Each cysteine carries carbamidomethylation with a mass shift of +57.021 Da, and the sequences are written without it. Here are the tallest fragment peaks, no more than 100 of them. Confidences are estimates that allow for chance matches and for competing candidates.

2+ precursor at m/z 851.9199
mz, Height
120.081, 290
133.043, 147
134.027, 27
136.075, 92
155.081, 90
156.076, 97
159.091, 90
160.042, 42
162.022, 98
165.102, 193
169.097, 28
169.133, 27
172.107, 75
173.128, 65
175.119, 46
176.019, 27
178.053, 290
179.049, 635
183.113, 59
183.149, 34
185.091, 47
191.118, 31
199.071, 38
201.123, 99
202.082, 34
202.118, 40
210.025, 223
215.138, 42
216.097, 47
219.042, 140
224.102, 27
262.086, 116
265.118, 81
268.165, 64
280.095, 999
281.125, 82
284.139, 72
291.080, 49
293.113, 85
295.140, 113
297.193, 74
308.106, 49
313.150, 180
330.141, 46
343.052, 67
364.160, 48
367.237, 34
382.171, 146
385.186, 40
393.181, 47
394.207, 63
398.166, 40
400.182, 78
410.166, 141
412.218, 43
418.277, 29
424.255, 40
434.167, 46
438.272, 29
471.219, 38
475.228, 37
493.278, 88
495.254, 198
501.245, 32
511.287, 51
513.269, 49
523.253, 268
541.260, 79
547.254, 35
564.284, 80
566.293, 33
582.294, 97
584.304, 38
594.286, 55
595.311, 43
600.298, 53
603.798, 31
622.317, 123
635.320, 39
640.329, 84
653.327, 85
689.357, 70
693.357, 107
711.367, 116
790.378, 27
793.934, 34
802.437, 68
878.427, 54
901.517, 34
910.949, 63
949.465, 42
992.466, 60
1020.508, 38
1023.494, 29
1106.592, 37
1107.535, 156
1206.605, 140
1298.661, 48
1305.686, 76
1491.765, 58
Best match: ESGPGLVAPSQSLSITC (highly likely)
Calculated mass: 1701.8244 Da; Error: +0.5 ppm; Share of listed intensity explained: 41%; Neutral mass: 1701.825 Da; Residues the ladder does not order: E1-L6, P9-S14
Fragment matches:
  133.043 imm C(cam)
  179.049 y1
  199.071 b2-H2O
  262.086 y2-H2O
  268.165 int. PGL
  280.095 y2
  295.140 int. PSQ-H2O
  313.150 int. PSQ
  393.181 y3
  400.182 int. PSQS
  410.166 b5-H2O
  438.272 int. PGLVA
  513.269 a6
  523.253 b6-H2O
  541.260 b6
  600.298 int. PSQSLS
  622.317 b7-H2O
  640.329 b7
  693.357 b8-H2O
  711.367 b8
  790.378 y7-H2O
  992.466 y9
  1206.605 b13-NH3

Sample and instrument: The sample derives from Mus musculus. The study examines how loss of the IQ-motif protein IQCN causes sperm head defects and fertilization failure. Calmodulin was immunoprecipitated from testes of wild-type and Iqcn knockout mice (two per group) and co-precipitated proteins were quantified label-free by LC-MS to find calmodulin-binding proteins altered by IQCN loss. Conditions of this sample: strain: C57BL/6J; material: testis; time: 8 weeks of age; extract: calmodulin immunoprecipitation eluate. Cleavage enzyme: trypsin. MS/MS acquired on Q Exactive HF. Note that fragments of known charge are reported as if singly charged.